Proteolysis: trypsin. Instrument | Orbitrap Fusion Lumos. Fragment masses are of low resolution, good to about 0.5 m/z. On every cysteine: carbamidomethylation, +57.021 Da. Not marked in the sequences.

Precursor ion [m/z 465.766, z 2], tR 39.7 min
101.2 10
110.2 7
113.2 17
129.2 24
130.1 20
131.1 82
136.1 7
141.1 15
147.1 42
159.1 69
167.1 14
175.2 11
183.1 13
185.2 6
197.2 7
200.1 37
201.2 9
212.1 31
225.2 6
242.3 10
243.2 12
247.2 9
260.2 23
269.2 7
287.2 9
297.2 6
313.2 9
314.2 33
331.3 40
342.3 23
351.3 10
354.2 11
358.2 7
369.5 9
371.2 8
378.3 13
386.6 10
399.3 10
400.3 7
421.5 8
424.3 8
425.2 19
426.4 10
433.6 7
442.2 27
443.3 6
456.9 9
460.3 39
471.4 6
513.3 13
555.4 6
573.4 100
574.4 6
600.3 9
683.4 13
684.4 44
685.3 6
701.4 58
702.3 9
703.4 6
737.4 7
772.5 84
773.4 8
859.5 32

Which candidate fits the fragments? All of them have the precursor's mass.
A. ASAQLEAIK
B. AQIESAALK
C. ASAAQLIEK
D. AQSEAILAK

Answer: A

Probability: 0.99
Matched peaks: 147.1 is y1 +K, 260.2 is y2 +I, 331.3 is y3 +A, 460.3 is y4 +E, 573.4 is y5 +L, 287.2 is y5^2, 701.4 is y6 +Q, 351.3 is y6^2, 772.5 is y7 +A, 859.5 is y8 +S, 159.1 is b2 +AS, 358.2 is b4 +AQ, 471.4 is b5 +L, 600.3 is b6 +E, 129.2 is y1-H2O, 242.3 is y2-H2O, 243.2 is y2-NH3, 313.2 is y3-H2O, 314.2 is y3-NH3, 442.2 is y4-H2O, 555.4 is y5-H2O, 683.4 is y6-H2O, 141.1 is b2-H2O, 212.1 is b3-H2O, 131.1 is a2, 456.9 is precursor-H2O^2, 574.4 is y5 iso1, 702.3 is y6 iso1, 773.4 is y7 iso1